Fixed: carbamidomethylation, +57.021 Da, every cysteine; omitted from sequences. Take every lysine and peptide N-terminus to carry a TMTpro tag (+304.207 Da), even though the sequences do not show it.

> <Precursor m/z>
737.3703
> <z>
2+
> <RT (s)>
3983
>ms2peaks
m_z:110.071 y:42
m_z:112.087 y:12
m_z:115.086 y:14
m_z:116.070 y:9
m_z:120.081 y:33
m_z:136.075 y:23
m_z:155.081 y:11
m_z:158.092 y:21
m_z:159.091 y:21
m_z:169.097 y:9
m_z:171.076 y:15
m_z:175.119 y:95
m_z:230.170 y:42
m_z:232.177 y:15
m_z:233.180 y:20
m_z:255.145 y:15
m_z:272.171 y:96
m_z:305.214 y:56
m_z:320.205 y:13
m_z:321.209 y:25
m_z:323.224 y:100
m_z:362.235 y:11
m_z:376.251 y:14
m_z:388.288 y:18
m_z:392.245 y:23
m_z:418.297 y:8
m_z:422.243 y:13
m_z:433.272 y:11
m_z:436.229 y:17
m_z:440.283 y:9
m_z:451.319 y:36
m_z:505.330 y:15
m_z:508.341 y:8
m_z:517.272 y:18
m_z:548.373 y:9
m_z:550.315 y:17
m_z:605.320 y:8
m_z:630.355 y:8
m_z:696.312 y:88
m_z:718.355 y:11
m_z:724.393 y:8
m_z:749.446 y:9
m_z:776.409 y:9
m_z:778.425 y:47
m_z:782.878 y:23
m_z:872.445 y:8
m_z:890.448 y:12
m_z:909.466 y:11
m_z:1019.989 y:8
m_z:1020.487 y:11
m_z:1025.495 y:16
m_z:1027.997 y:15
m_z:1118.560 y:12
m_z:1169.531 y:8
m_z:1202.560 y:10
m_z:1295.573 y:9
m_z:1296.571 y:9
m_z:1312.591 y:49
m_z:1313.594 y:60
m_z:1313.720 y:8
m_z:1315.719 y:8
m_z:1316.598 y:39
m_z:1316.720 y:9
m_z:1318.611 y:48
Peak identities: Imm-R-NH3 (112.09), Imm-F (120.08), y1-NH3 (158.09), y1 (175.12), intact tag (305.21), b1 (392.25), y3 (436.23), b3 (550.32), y5 (696.31), b5 (778.43), b6 (909.47)
Peptide: SSALDMENFR
Certainty: 0.99
Mods: only the fixed ones; Formula: C56[13C]7H101N15[15N]2O21S; Calculated monoisotopic mass: 1472.7254 Da; Error: +0.4 ppm; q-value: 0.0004
Likely also present: QVDENWYEGRIPGTSR (3+, m/z 737.71): y5 (517.27), y6 (630.36), b4 (776.41), b5 (890.45)

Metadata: The sample was sourced from Homo sapiens. Proteolysis: trypsin. Tandem mass spectra were obtained on Orbitrap Exploris 480 by means of HCD fragmentation.